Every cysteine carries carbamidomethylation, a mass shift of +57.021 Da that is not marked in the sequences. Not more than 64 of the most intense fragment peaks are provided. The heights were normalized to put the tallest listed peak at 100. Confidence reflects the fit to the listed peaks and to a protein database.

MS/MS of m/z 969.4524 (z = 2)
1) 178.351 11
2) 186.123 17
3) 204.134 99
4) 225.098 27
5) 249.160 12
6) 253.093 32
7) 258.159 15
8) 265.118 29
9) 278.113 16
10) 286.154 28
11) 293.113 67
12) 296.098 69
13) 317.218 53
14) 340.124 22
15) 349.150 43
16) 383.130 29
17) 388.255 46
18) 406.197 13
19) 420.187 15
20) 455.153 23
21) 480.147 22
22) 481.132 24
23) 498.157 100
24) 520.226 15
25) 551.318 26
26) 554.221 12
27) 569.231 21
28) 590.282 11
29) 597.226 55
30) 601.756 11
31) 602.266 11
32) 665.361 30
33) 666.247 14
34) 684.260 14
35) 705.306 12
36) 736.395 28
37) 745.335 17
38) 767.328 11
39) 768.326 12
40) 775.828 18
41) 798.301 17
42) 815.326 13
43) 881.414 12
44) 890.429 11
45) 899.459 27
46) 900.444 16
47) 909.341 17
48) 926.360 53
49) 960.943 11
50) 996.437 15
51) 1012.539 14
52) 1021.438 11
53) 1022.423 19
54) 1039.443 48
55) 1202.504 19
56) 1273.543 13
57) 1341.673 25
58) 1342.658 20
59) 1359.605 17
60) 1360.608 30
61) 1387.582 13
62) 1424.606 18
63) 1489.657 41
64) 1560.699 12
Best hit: [+43.0058]-DHSDVSNQLYANYAIGK
Confidence: 80%
Neutral mass: 1936.890 Da
Assigned peaks: 498.16 -> b4; 204.13 -> y2; 296.10 -> b2; 597.23 -> b5; 926.36 -> b8; 317.22 -> y3; 1039.44 -> b9; 388.26 -> y4; 349.15 -> YAN internal; 665.36 -> y6; 383.13 -> b3; 736.40 -> y7; 225.10 -> HS internal; 899.46 -> y8; 551.32 -> y5; 1341.67 -> y12; 340.12 -> HSD internal; 480.15 -> b4-18; 569.23 -> a5; 1202.50 -> b10; 1022.42 -> b9-17; 775.83 -> b13^2; 798.30 -> b7; 186.12 -> y2-18; 278.11 -> NY internal; 520.23 -> b9^2; 420.19 -> ANYA internal; 1012.54 -> y9; 684.26 -> b6; 666.25 -> b6-18; 1387.58 -> b12; 1273.54 -> b11; 601.76 -> b10^2; 960.94 -> p-17^2; 1021.44 -> b9-18; 890.43 -> y16^2

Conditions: Sample origin: Arabidopsis thaliana. Experimental condition: material: whole seedlings; time: 11 days old. enzyme=trypsin. Which instrument and fragmentation? Orbitrap Fusion Lumos and HCD.